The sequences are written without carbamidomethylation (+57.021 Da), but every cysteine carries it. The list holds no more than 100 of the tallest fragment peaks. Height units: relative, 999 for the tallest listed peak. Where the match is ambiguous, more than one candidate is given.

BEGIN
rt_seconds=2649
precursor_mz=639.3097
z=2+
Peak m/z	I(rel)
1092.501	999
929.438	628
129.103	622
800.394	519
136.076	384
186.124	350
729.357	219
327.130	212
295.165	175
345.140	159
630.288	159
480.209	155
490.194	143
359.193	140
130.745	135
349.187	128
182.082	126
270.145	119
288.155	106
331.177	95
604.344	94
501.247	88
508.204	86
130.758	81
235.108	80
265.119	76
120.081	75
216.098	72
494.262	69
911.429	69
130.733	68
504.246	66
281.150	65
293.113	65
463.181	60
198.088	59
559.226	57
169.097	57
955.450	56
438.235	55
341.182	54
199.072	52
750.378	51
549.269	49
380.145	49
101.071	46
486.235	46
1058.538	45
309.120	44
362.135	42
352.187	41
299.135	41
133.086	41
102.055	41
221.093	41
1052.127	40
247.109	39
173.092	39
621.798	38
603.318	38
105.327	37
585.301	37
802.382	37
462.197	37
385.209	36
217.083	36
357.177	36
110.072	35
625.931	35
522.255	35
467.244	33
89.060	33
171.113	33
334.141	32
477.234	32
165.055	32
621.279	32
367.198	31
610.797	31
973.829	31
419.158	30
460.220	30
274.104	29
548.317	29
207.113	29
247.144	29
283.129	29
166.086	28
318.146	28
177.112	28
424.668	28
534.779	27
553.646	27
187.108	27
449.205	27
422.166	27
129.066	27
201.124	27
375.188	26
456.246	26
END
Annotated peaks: y1 (182.082); y2 (345.140); y3 (501.247); y4 (630.288); y5 (729.357); y6 (800.394); y7 (929.438); y8 (1092.501); y9^2+ (610.797); b2 (186.124); b3 (349.187); b5 (549.269); b8^2+ (467.244); y7-H2O (911.429); b2-NH3 (169.097); b3-H2O (331.177); b4-H2O (460.220); internal AV (171.113); internal YE-CO (265.119); internal YE (293.113); immonium E (102.055); immonium Y (136.076)
Call: GKYEAVERYY
Confidence: very high, 99%
Other contenders: nothing close
Modified residues: none
Calculated monoisotopic mass: 1276.6088 Da
Error: -3.1 ppm
Intensity explained: 48%
Bonds covered: 9 of 9
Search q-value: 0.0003
Protein's organism: Homo sapiens
Order not fixed by the main ion series: none

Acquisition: Organism of origin: Homo sapiens. The peptides were analyzed without enzymatic digestion. Note that the instrument was Q Exactive HF.